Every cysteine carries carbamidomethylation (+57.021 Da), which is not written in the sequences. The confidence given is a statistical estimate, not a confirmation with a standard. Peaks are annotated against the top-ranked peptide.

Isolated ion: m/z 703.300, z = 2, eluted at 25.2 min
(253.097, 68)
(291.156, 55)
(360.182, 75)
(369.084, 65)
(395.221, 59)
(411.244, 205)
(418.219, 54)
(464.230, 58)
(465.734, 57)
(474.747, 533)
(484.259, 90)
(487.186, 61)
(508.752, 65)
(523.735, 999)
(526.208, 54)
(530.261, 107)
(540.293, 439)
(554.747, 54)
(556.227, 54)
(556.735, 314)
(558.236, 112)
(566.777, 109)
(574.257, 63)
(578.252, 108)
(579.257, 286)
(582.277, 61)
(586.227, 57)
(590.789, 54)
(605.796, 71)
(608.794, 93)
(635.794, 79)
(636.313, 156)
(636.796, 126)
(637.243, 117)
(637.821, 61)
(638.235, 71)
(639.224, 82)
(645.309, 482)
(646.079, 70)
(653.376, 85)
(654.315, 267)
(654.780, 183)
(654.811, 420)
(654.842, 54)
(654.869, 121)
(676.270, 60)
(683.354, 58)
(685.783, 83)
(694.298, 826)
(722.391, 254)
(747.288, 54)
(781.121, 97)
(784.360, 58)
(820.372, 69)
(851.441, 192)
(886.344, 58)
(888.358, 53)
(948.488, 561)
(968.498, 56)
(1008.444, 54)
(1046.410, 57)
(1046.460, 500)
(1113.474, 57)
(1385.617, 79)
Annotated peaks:
  411.244 y3 +HVR
  540.293 y4 +E
  653.376 y5 +L
  820.372 y6 +S(ph)
  1046.460 y8 +PE
  523.735 y8(2+)
  586.227 b5
  722.391 y6-H3PO4
  851.441 y7-H3PO4
  948.488 y8-H3PO4
  474.747 y8-H3PO4(2+)
  579.257 y9-H2O(2+)
  558.236 a5
  654.315 p-H3PO4(2+)
  694.298 p-H2O(2+)
  654.811 p-H3PO4(2+) M+1
Leading candidate: ETEPES(ph)LEHVR 99%
Modified residues: phosphorylation on S6
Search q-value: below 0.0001
Protein: Apolipoprotein B receptor (APOBR, Q0VD83)
Position in protein: 934-944
Measured neutral mass: 1404.585 Da
Stretches of unproven order: E1-E3, P4-E5, H9-R11

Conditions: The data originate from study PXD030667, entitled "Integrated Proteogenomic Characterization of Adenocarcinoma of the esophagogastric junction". The biological material was derived from Homo sapiens. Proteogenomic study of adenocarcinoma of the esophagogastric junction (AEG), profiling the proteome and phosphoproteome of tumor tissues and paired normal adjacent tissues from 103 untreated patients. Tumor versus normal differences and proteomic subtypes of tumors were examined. Cleaved with trypsin. Data acquired on autoflex.